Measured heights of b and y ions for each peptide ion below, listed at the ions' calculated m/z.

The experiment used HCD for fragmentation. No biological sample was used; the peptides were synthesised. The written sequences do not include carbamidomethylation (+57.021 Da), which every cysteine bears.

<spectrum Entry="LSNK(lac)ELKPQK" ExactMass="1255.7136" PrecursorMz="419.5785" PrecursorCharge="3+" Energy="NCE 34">
<Mz>138.089 147.113 201.123 258.145 275.171 315.166 372.224 443.256 471.785 500.319 515.282 528.806 572.322 613.403 644.325 742.446 942.562</Mz>
<rel_int>0.02 0.20 0.07 0.10 0.07 0.14 1.00 0.10 0.14 0.21 0.13 0.06 0.14 0.17 0.02 0.31 0.17</rel_int>
<annotation>"y2++" "y1" "b2" "b4++" "y2" "b3" "y3" "b7++" "y7++" "y4" "b4" "y8++" "y9++" "y5" "b5" "y6" "y7"</annotation>
</spectrum>

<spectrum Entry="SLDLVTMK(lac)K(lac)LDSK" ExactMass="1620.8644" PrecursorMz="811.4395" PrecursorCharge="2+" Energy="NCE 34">
<Mz>147.113 201.123 234.145 316.150 349.172 429.234 462.256 528.303 629.350 662.372 760.391 862.488 960.507 993.529 1094.576 1193.645 1306.729 1421.756</Mz>
<rel_int>0.07 0.41 0.19 1.00 0.13 0.29 0.19 0.03 0.11 0.24 0.04 0.25 0.04 0.18 0.67 0.25 0.05 0.09</rel_int>
<annotation>"y1" "b2" "y2" "b3" "y3" "b4" "y4" "b5" "b6" "y5" "b7" "y6" "b8" "y7" "y8" "y9" "y10" "y11"</annotation>
</spectrum>

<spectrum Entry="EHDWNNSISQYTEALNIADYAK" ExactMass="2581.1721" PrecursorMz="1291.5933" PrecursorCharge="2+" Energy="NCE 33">
<Mz>147.113 218.150 267.109 381.213 382.136 496.240 567.277 568.215 680.361 682.258 794.404 796.301 907.488 978.525 1083.449 1208.616 1586.770</Mz>
<rel_int>0.42 0.54 0.87 0.86 0.99 0.40 1.00 0.22 0.42 0.17 0.49 0.32 0.30 0.40 0.20 0.31 0.29</rel_int>
<annotation>"y1" "y2" "b2" "y3" "b3" "y4" "y5" "b4" "y6" "b5" "y7" "b6" "y8" "y9" "b9" "y11" "y14"</annotation>
</spectrum>

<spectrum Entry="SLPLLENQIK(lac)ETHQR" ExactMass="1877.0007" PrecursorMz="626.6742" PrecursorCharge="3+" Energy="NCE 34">
<Mz>175.119 201.123 220.622 271.146 298.176 303.178 435.725 440.236 492.267 541.284 613.318 670.327 677.839 734.381 790.923 839.450 870.443 983.527 1111.585 1225.628 1354.671 1467.755</Mz>
<rel_int>0.63 0.39 0.04 0.14 0.13 0.26 0.09 0.26 0.05 0.40 0.24 0.71 0.26 0.67 0.20 0.29 1.00 0.47 0.15 0.27 0.21 0.12</rel_int>
<annotation>"y1" "b2" "y3++" "y4++" "b3" "y2" "y6++" "y3" "y7++" "y4" "y9++" "y5" "y10++" "y11++" "y12++" "y13++" "y6" "y7" "y8" "y9" "y10" "y11"</annotation>
</spectrum>

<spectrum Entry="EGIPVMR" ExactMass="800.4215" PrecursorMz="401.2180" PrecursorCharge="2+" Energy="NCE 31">
<Mz>175.119 187.071 251.644 300.155 306.159 308.186 336.697 405.228 496.277 502.281 615.365 672.386</Mz>
<rel_int>0.15 0.18 0.62 0.02 0.14 0.01 0.01 0.17 0.01 1.00 0.02 0.03</rel_int>
<annotation>"y1" "b2" "y4++" "b3" "y2" "y5++" "y6++" "y3" "b5" "y4" "y5" "y6"</annotation>
</spectrum>

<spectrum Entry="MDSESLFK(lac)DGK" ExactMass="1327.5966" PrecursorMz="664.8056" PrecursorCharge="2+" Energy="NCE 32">
<Mz>147.113 204.134 247.075 319.161 333.676 334.107 463.149 519.277 541.772 550.181 563.242 599.285 666.346 779.430 866.462 995.504 1082.536 1197.563</Mz>
<rel_int>0.38 0.56 0.94 0.61 0.02 0.39 0.10 0.66 0.07 0.02 0.02 0.01 1.00 0.46 0.87 0.21 0.64 0.36</rel_int>
<annotation>"y1" "y2" "b2" "y3" "y5++" "b3" "b4" "y4" "y9++" "b5" "b9++" "y10++" "y5" "y6" "y7" "y8" "y9" "y10"</annotation>
</spectrum>

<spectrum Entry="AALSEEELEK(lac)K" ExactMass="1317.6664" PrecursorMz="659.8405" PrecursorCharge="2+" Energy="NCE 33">
<Mz>143.081 147.113 256.166 343.198 347.229 472.240 476.271 488.745 532.261 589.356 718.398 730.325 847.441 976.483 1063.515 1176.599 1247.637</Mz>
<rel_int>0.23 0.12 0.13 0.07 0.50 0.01 0.23 0.01 0.01 0.20 0.20 0.01 0.34 0.36 1.00 0.18 0.02</rel_int>
<annotation>"b2" "y1" "b3" "b4" "y2" "b5" "y3" "y7++" "y8++" "y4" "y5" "b7" "y6" "y7" "y8" "y9" "y10"</annotation>
</spectrum>

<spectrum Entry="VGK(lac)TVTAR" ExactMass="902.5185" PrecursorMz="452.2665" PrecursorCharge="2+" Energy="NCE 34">
<Mz>157.097 175.119 246.156 347.204 357.213 365.211 374.222 402.732 446.272 458.261 547.320 729.414 747.436 804.457</Mz>
<rel_int>0.09 0.25 0.06 0.20 0.19 0.03 0.07 0.01 0.34 0.02 1.00 0.02 0.24 0.96</rel_int>
<annotation>"b2" "y1" "y2" "y3" "b3" "b7++" "y6++" "y7++" "y4" "b4" "y5" "b7" "y6" "y7"</annotation>
</spectrum>

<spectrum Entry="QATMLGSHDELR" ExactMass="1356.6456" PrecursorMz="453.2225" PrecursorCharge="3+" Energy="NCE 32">
<Mz>175.119 200.103 288.203 301.151 335.169 378.685 407.196 413.697 463.738 529.258 532.273 579.782 602.297 615.301 689.329 756.363 813.385 926.469</Mz>
<rel_int>1.00 0.02 0.20 0.01 0.42 0.06 0.58 0.06 0.53 0.06 0.18 0.11 0.02 0.05 0.01 0.12 0.45 0.12</rel_int>
<annotation>"y1" "b2" "y2" "b3" "y5++" "y6++" "y7++" "b8++" "y8++" "y9++" "y4" "y10++" "b6" "y11++" "b7" "y6" "y7" "y8"</annotation>
</spectrum>

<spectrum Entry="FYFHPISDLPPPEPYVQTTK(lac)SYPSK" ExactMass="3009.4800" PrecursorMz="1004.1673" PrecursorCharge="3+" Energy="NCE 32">
<Mz>147.113 234.145 298.137 311.139 331.198 441.732 494.261 504.235 556.285 560.777 581.293 595.266 609.303 657.830 692.319 706.356 735.877 781.409 800.399 805.403 848.925 882.457 892.435 897.451 900.935 945.978 950.469 983.504 1002.520 1007.462 1103.549 1111.563 1120.546 1208.618 1210.631 1215.604 1217.599 1373.695 1470.747 1540.747 1599.790 1696.843 1793.896</Mz>
<rel_int>0.10 0.05 0.01 0.01 0.40 0.01 0.13 0.02 0.03 0.04 0.09 0.20 0.20 0.05 0.03 0.03 0.38 0.12 0.01 0.07 0.04 0.13 0.06 0.42 0.06 0.36 0.01 0.31 0.01 0.26 0.08 0.23 1.00 0.01 0.10 0.01 0.23 0.02 0.27 0.12 0.03 0.15 0.06</rel_int>
<annotation>"y1" "y2" "b4++" "b2" "y3" "y7++" "y4" "b8++" "y9++" "b9++" "y5" "b4" "b10++" "b11++" "b5" "b12++" "y12++" "y6" "y13++" "b6" "y14++" "y7" "b7" "y15++" "b15++" "y16++" "b16++" "y8" "y17++" "b8" "y19++" "y9" "b9" "y21++" "y10" "b20++" "b10" "y11" "y12" "b13" "y13" "y14" "y15"</annotation>
</spectrum>

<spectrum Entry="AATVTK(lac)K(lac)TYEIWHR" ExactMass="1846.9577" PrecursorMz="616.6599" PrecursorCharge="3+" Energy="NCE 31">
<Mz>143.081 156.593 175.119 244.129 249.632 306.174 312.178 343.198 370.696 422.742 444.245 452.227 473.266 498.257 502.751 602.809 611.341 619.319 644.361 675.861 702.867 740.384 753.391 802.925 844.477 853.449 903.447 945.525 1004.495 1204.611</Mz>
<rel_int>0.80 0.06 0.92 0.56 0.02 0.07 0.64 0.09 0.09 0.02 0.06 0.17 0.03 1.00 0.15 0.22 0.67 0.01 0.04 0.01 0.39 0.49 0.78 0.18 0.01 0.29 0.35 0.02 0.41 0.01</rel_int>
<annotation>"b2" "y2++" "y1" "b3" "y3++" "y4++" "y2" "b4" "y5++" "b7++" "b5" "y6++" "b8++" "y3" "y7++" "y8++" "y4" "b10++" "b6" "b11++" "y9++" "y5" "y10++" "y11++" "b7" "y12++" "y6" "b8" "y7" "y8"</annotation>
</spectrum>

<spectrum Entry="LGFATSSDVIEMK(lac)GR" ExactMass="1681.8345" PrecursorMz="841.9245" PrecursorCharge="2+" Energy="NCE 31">
<Mz>171.113 175.119 232.140 318.181 389.218 432.257 452.750 563.297 647.819 692.340 779.357 805.424 904.492 1019.519 1106.551 1120.552 1193.583 1294.631 1365.668</Mz>
<rel_int>0.20 0.85 0.22 0.72 0.15 0.16 0.01 0.30 0.05 0.40 0.08 0.63 0.41 0.29 0.69 0.05 1.00 0.83 0.29</rel_int>
<annotation>"b2" "y1" "y2" "b3" "b4" "y3" "y7++" "y4" "y11++" "y5" "b8" "y6" "y7" "y8" "y9" "b11" "y10" "y11" "y12"</annotation>
</spectrum>